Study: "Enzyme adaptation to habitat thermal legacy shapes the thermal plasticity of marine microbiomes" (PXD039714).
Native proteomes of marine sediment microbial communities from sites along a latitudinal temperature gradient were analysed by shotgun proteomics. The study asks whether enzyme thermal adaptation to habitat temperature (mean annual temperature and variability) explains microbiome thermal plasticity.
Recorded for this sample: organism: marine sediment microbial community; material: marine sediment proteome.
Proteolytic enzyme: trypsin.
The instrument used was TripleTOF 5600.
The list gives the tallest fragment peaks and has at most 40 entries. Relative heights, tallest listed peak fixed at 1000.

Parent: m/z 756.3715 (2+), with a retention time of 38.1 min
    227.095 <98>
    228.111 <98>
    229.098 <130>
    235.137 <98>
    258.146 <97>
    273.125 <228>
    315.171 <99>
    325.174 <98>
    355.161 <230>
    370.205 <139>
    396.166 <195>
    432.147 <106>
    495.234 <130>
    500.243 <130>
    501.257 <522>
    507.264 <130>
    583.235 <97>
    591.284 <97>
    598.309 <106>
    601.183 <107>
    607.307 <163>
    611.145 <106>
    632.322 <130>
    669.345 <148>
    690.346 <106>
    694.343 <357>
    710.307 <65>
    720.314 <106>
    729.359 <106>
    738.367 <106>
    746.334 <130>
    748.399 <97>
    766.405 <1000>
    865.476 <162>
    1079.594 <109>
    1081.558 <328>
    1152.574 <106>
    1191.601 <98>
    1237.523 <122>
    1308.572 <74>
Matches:
1) SANSATDVPPAPEQK, almost certain
Theoretical neutral mass: 1510.7264 Da; Neutral mass: 1510.728 Da; Order not fixed by the main ion series: S1-N3, T6-D7, P10-A11, P12-K15
Assigned peaks: y4 at 501.257, y6 +PA at 669.345, y7 +P at 766.405, y8 +V at 865.476, y10 +TD at 1081.558, y11 +A at 1152.574, b3 +SAN at 273.125, b8 at 746.334, y2-NH3 at 258.146, y7-H2O at 748.399, internal-PEQ at 355.161